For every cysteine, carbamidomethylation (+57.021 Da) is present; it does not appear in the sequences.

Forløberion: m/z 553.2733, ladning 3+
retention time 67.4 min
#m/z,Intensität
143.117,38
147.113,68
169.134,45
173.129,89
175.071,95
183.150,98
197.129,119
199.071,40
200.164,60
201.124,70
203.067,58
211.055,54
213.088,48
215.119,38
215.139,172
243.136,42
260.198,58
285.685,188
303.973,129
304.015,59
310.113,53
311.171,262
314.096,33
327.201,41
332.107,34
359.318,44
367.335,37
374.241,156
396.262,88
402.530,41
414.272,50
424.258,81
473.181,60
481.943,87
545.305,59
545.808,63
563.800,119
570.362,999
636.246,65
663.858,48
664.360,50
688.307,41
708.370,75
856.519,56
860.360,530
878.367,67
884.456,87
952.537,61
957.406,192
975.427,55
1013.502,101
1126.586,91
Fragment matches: 563.800 is y10++ | 1013.502 is y9 | 175.071 is a2 | 1126.586 is y10 | 396.262 is y4-H2O | 884.456 is y8 | 147.113 is y1 | 260.198 is y2 | 203.067 is b2 | 664.360 is y12++ isotope | 414.272 is y4 | 663.858 is y12++ | 332.107 is b3 | 314.096 is b3-H2O
Peptide call: DSETVLEGFHEGPLK
Certainty: 99%
Other contenders: none
Mods: none
Chemical formula: C73H112N18O26
Calculated mass: 1656.7995 Da
Precursor mass error: -0.9 ppm
Intensity explained: 18%
Bonds covered: 8 of 14
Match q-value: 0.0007
Protein: Phosphatidylinositol 4,5-bisphosphate 5-phosphatase A (inpp5jb, A0A8M1RLT2)
Protein's organism: Danio rerio
Neutral mass: 1656.798 Da
Residues whose order the peaks leave open: D1-S2, T4-V5, G8-E11, G12-P13
Further peaks fit a co-eluting peptide: EIYYHGDPIPVNIK/3 at m/z 553.29, with 243.136 is b2 | 374.241 is y3 | 570.362 is y5 | 878.367 is b7 | 975.427 is b8

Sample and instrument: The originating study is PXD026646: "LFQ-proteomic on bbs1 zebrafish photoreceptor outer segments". The sample originates from Danio rerio. Outer segments isolated from dissected retinae, sucrose gradient enrichment, iST kit digestion (trypsin), iRT spike-in; nanoLC C18 (M-Class) on Q Exactive HF-X, DDA top20 HCD, label-free quantification. The sample: material: photoreceptor outer segments (retina); genotype: wild type sibling; time: adult, 5 months; extract: sucrose gradient enriched outer segments. Cleavage enzyme: trypsin. Spectra were acquired by HCD fragmentation.